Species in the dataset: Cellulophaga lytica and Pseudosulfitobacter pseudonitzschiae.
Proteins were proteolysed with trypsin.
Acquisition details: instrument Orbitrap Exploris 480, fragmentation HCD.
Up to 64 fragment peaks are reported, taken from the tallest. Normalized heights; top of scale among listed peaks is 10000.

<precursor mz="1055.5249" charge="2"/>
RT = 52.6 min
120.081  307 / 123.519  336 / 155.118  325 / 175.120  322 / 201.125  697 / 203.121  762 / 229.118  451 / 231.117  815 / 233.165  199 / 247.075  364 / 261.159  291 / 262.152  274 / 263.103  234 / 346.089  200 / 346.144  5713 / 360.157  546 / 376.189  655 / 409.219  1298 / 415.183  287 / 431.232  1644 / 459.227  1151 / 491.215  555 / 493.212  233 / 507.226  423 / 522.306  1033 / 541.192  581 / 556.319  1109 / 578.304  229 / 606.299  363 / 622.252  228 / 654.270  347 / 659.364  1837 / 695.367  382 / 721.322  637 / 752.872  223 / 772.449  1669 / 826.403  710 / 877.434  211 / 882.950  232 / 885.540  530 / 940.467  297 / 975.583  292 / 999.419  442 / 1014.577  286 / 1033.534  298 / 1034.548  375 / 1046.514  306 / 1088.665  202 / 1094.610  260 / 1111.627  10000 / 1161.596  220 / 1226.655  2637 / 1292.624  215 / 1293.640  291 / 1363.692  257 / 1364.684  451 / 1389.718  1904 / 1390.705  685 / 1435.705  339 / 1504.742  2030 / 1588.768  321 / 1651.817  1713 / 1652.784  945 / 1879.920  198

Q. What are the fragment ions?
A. 175.120 [y1], 262.152 [y2], 409.219 [y3], 522.306 [y4], 659.364 [y5], 772.449 [y6], 885.540 [y7], 1014.577 [y8], 1111.627 [y9], 556.319 [y9++], 1226.655 [y10], 1389.718 [y11], 695.367 [y11++], 1504.742 [y12], 752.872 [y12++], 1651.817 [y13], 826.403 [y13++], 882.950 [y14++], 1879.920 [y15], 940.467 [y15++], 231.117 [b2], 346.144 [b3], 459.227 [b4], 606.299 [b5], 721.322 [b6], 999.419 [b8], 1094.610 [y9-NH3], 203.121 [a2], 431.232 [a4], 578.304 [a5], 1046.514 [prec-H2O++], 201.125 [internal DI-CO], 229.118 [internal DI], 233.165 [internal IF-CO], 247.075 [internal MD], 261.159 [internal IF], 263.103 [internal FD], 360.157 [internal MDI], 376.189 [internal DIF], 491.215 [internal DIFD], 507.226 [internal MDIF], 541.192 [internal FDYD], 120.081 [F immonium]

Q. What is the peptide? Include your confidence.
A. VMDIFDYDPEILHIFSR - confident, 99%

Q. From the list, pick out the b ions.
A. b2, b3, b4, b5, b6 and b8.